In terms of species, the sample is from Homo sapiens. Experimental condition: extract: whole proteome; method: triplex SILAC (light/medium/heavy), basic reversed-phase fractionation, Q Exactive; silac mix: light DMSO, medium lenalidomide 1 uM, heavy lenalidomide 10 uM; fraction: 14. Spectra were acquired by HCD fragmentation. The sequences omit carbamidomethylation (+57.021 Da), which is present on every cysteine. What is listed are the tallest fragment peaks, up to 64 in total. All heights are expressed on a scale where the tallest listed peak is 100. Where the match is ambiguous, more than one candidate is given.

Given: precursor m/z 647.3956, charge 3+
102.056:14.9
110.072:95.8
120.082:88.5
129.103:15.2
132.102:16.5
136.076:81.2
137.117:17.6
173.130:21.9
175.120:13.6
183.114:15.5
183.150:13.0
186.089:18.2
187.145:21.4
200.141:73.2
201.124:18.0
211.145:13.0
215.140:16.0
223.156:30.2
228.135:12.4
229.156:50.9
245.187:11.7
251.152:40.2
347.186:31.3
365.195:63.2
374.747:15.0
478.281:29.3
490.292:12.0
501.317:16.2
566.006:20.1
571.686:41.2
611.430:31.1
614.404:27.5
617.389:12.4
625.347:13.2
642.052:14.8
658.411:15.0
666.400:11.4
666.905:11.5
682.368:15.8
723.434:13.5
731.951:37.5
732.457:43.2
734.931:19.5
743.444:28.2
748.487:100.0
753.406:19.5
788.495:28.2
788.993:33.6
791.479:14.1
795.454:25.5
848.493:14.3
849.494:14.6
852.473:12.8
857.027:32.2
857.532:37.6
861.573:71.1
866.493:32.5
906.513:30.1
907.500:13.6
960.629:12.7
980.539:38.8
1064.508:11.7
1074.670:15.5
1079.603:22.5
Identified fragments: 132.102 [y1], 245.187 [y2], 611.430 [y5], 748.487 [y6], 374.747 [y6++], 861.573 [y7], 960.629 [y8], 1074.670 [y9], 658.411 [y12++], 731.951 [y13++], 788.495 [y14++], 857.027 [y15++], 571.686 [y15+++], 228.135 [b2], 365.195 [b3], 478.281 [b4], 625.347 [b5], 682.368 [b6], 795.454 [b7], 866.493 [b8], 980.539 [b9], 1079.603 [b10], 848.493 [b15++], 723.434 [y13-NH3++], 347.186 [b3-H2O], 200.141 [a2], 183.150 [int. PI-CO], 186.089 [int. AN], 211.145 [int. PI], 223.156 [int. IH-CO], 251.152 [int. IH], 110.072 [immonium H], 120.082 [immonium F], 732.457 [y13++ 13C], 788.993 [y14++ 13C], 857.532 [y15++ 13C]
Call: NIHIFGLANVLHRPIIL
Reliability: 0.99
PTMs: none; Formula: C92H150N26O20; Precursor error: +6.7 ppm; Share of listed intensity explained: 68%; Cleavages seen: 13 of 16; Protein match: Deubiquitinating protein VCPIP1 (VCPIP1, Q96JH7); Protein's organism: Homo sapiens; Neutral mass: 1939.165 Da